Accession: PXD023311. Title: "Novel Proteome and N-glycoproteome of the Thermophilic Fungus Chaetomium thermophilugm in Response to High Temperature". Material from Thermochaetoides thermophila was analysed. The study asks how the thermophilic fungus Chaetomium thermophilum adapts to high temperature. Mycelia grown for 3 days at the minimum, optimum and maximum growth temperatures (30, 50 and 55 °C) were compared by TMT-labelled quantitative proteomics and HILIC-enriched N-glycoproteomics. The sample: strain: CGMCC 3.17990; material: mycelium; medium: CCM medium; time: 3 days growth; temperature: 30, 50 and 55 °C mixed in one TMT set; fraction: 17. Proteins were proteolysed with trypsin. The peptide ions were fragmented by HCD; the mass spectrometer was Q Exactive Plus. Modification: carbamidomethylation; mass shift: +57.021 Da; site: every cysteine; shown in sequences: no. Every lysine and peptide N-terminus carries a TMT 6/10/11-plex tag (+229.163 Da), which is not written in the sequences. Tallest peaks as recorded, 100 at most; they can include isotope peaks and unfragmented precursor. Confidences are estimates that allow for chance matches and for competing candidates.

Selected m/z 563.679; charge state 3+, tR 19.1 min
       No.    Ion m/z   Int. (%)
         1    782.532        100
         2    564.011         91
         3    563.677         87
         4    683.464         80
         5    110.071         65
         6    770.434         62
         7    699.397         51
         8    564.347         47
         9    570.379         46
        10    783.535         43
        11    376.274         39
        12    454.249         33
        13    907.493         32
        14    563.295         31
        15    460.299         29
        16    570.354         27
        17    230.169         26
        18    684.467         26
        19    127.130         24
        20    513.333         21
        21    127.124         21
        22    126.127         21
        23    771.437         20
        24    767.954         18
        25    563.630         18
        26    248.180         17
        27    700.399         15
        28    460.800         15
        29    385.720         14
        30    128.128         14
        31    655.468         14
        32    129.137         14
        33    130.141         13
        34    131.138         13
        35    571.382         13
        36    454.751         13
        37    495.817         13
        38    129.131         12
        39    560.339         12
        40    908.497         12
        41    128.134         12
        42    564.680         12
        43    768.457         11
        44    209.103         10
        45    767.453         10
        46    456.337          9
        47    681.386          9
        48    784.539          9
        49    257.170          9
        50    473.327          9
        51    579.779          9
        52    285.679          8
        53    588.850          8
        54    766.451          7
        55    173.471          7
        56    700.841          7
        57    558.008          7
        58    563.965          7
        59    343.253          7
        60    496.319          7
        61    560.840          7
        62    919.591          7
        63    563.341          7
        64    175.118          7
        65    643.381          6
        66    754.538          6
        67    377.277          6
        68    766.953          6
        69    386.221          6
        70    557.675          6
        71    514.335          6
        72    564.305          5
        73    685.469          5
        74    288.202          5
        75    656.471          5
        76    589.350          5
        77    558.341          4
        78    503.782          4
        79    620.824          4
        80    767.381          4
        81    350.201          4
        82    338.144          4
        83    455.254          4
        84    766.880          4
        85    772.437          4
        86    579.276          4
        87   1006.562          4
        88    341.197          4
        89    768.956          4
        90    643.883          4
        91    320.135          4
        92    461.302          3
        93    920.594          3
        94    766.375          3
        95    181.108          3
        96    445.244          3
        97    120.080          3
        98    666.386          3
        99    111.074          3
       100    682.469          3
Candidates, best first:
- LLNIVHAEGHK 99%
Molecular formula: C71[13C]8H131N19[15N]2O19; Monoisotopic mass: 1688.0139 Da; Intensity explained: 86%; Bond coverage: 10 of 10; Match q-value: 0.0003; Taxon: Chaetomium thermophilum; Observed mass: 1688.015 Da; Stretches of unproven order: none
Annotated peaks: imm H (110.071), imm H isotope (111.074), tag reporter (126.127), tag reporter (127.124), tag reporter (127.130), tag reporter (128.128), tag reporter (128.134), tag reporter (129.131), tag reporter (129.137), tag reporter (130.141), tag reporter (131.138), internal-HA-28 (181.108), internal-HA (209.103), whole tag (230.169), y2^2+ (257.170), y3^2+ (285.679), internal-HAE-18 (320.135), internal-HAE (338.144), y4-18^2+ (341.197), b1 (343.253), y4^2+ (350.201), y1 (376.274), y1 isotope (377.277), y5^2+ (385.720), y5^2+ isotope (386.221), y6-18^2+ (445.244), y6^2+ (454.249), y6^2+ isotope (454.751), y6^2+ 2nd isotope (455.254), b2 (456.337), b6^2+ (460.299), b6^2+ isotope (460.800), b6^2+ 2nd isotope (461.302), b7^2+ (495.817), b7^2+ isotope (496.319), y7^2+ (503.782), y2 (513.333), y2 isotope (514.335), prec-18^3+ (557.675), prec-18^3+ isotope (558.008), prec-18^3+ 2nd isotope (558.341), b8^2+ (560.339), b8^2+ isotope (560.840), prec^3+ (563.677), prec^3+ isotope (564.011), prec^3+ 2nd isotope (564.347), prec^3+ 3rd isotope (564.680), y3 (570.354), b3 (570.379), b3 isotope (571.382), b9^2+ (588.850), b9^2+ isotope (589.350), a4 (655.468), a4 isotope (656.471), y4-18 (681.386), b4 (683.464), b4 isotope (684.467), b4 2nd isotope (685.469), y4 (699.397), y4 isotope (700.399), a5 (754.538), y5 (770.434), y5 isotope (771.437), y5 2nd isotope (772.437), b5 (782.532), b5 isotope (783.535), b5 2nd isotope (784.539), y6 (907.493), y6 isotope (908.497), b6 (919.591), b6 isotope (920.594), y7 (1006.562)